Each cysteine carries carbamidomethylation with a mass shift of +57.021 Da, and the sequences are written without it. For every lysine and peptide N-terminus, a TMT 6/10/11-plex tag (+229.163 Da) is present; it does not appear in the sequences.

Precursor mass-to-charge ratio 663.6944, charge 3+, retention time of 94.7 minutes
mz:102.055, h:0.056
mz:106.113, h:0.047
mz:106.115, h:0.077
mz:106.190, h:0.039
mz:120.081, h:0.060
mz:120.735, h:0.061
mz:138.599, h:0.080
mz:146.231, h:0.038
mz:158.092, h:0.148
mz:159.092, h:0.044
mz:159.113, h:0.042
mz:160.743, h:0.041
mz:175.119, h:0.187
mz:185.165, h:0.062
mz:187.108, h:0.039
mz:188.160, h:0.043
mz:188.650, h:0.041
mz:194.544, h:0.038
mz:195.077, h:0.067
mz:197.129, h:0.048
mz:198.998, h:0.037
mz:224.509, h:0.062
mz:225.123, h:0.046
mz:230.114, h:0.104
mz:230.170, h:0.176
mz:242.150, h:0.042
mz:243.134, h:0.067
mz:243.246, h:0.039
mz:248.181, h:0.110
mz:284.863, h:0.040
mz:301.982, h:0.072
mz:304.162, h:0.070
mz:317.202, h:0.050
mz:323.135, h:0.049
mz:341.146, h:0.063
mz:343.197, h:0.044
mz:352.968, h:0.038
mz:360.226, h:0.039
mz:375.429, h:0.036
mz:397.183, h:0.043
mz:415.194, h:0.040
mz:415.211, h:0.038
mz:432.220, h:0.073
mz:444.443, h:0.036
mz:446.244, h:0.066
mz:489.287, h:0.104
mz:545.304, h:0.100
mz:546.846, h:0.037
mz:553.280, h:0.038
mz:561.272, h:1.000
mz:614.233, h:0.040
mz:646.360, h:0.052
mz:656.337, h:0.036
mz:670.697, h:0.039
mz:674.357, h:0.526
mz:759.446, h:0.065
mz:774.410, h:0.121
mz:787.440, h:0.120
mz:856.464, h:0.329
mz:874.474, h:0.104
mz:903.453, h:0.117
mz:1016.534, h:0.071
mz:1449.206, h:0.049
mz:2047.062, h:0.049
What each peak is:
mz,ion
175.119,y(1) +R
304.162,y(2) +E
432.220,y(3) +Q
545.304,y(4) +L
774.410,y(6) +TQ
903.453,y(7) +E
1016.534,y(8) +L
317.202,b(1) +S
446.244,b(2) +E
561.272,b(3) +D
674.357,b(4) +L
787.440,b(5) +I
874.474,b(6) +S
158.092,y(1)-17
415.194,y(3)-17
856.464,b(6)-18
646.360,a(4)
759.446,a(5)
159.113,int(SV-28)
187.108,int(SV)
225.123,int(LE-18)
230.114,int(TQ)
242.150,int(QL)
243.134,int(LE)
343.197,int(TQL)
102.055,immonium E
230.170,tag ion
Putative peptide: SEDLISVLETQLQER
P(correct): 99%
Modified residues: only the fixed ones; Elemental formula: C82[13C]4H146N21[15N]O31; Error: -0.8 ppm; Residues whose order the peaks leave open: T10-Q11

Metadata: The sample was taken from Drosophila melanogaster. iPOND (isolation of proteins on nascent DNA) coupled to TMT quantitative proteomics was used to identify replication fork-associated proteins in post-MZT Drosophila embryos and cultured S2 cells. EdU pulse-labelled samples were compared with thymidine chase controls across biological replicates multiplexed in one TMT experiment per system. The sample: material: whole embryos; time: 3-5 h after egg laying (post-MZT); extract: iPOND streptavidin pull-down of EdU-labelled nascent chromatin; multiplexed conditions: EdU pulse and thymidine chase replicates. The enzyme used for digestion was trypsin. The spectra were recorded with HCD fragmentation.